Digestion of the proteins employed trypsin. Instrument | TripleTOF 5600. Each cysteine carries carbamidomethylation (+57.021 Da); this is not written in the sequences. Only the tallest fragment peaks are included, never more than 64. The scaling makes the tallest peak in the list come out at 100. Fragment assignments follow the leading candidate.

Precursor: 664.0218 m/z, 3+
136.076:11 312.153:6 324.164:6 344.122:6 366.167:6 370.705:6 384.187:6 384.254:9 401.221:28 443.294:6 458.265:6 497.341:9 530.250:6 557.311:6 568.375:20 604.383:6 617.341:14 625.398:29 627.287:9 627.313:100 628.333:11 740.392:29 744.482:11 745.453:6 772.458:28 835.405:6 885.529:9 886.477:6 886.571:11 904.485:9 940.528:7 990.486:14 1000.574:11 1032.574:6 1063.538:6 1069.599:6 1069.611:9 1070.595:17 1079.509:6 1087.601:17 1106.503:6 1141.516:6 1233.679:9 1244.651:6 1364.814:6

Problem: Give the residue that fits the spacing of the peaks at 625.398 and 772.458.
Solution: The spacing of 147.060 matches phenylalanine (F), whose residue mass is 147.068.

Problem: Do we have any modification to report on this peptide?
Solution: Yep: dimethylation on the N-terminus.

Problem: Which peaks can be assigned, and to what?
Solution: 401.221 -> y(3); 530.250 -> y(4); 627.313 -> y(5); 740.392 -> y(6); 370.705 -> y(6)^2+; 990.486 -> y(8); 384.254 -> b(3); 497.341 -> b(4); 568.375 -> b(5); 625.398 -> b(6); 772.458 -> b(7); 885.529 -> b(8); 1000.574 -> b(9); 1087.601 -> b(10); 384.187 -> y(3)-NH3; 1069.599 -> b(10)-H2O; 136.076 -> immonium Y

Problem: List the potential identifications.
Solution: (me2)-ILELAGFLDSYIPEPER
Estimated confidence: high

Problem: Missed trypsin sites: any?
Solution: Count: 0.

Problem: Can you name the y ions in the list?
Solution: y3, y4, y5, y6 and y8.

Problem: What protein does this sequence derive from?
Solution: Elongation factor Tu (tufA, P0A6N3), residues 189 to 205.

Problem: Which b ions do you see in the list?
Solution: b3, b4, b5, b6, b7, b8, b9 and b10.